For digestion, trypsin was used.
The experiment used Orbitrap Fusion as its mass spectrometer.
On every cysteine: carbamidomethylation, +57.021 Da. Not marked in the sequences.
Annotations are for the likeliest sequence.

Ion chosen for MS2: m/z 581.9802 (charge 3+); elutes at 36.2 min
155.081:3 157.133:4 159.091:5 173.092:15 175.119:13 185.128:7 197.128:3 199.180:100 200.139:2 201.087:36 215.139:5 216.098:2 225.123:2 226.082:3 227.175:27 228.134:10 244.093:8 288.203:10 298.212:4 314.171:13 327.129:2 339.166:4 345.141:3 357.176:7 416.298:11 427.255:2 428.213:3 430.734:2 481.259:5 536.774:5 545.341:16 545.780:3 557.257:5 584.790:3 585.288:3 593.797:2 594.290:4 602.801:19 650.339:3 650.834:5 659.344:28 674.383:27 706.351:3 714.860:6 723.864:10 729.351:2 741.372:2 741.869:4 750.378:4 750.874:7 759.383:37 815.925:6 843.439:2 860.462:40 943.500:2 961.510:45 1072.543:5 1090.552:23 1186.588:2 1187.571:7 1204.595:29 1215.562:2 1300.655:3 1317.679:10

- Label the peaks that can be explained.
  175.119 [y1 +R]; 288.203 [y2 +L]; 416.298 [y3 +K]; 545.341 [y4 +E]; 674.383 [y5 +E]; 860.462 [y6 +W]; 430.734 [y6++]; 961.510 [y7 +T]; 481.259 [y7++]; 1090.552 [y8 +E]; 545.780 [y8++]; 1204.595 [y9 +N]; 602.801 [y9++]; 1317.679 [y10 +L]; 659.344 [y10++]; 723.864 [y11++ +E]; 759.383 [y12++ +A]; 815.925 [y13++ +I]; 227.175 [b2 +II]; 298.212 [b3 +A]; 427.255 [b4 +E]; 200.139 [y3-NH3++]; 843.439 [y6-NH3]; 943.500 [y7-H2O]; 1072.543 [y8-H2O]; 536.774 [y8-H2O++]; 1186.588 [y9-H2O]; 1187.571 [y9-NH3]; 593.797 [y9-H2O++]; 594.290 [y9-NH3++]; 1300.655 [y10-NH3]; 650.339 [y10-H2O++]; 650.834 [y10-NH3++]; 714.860 [y11-H2O++]; 750.378 [y12-H2O++]; 750.874 [y12-NH3++]; 199.180 [a2]; 157.133 [int(IA-CO)]; 173.092 [int(AE-CO)]; 185.128 [int(IA)]; 201.087 [int(AE)]; 216.098 [int(NE-CO)]; 226.082 [int(NE-H2O)]; 228.134 [int(LN)]; 244.093 [int(NE)]; 314.171 [int(IAE)]; 327.129 [int(NET-H2O)]; 339.166 [int(ELN-H2O)]; 345.141 [int(NET)]; 357.176 [int(ELN)]; 428.213 [int(AELN)]; 159.091 [W immonium]

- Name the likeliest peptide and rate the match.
  1) IIAELNETWEEKLR [high]

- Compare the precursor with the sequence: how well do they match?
  By calculation the m/z is 581.9807, which means an error of -0.9 ppm.

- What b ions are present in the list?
  b2, b3 and b4.

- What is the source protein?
  Kinesin-like protein KIF1C (KIF1C, O43896), residues 450 to 463 (shared; other genes: 2).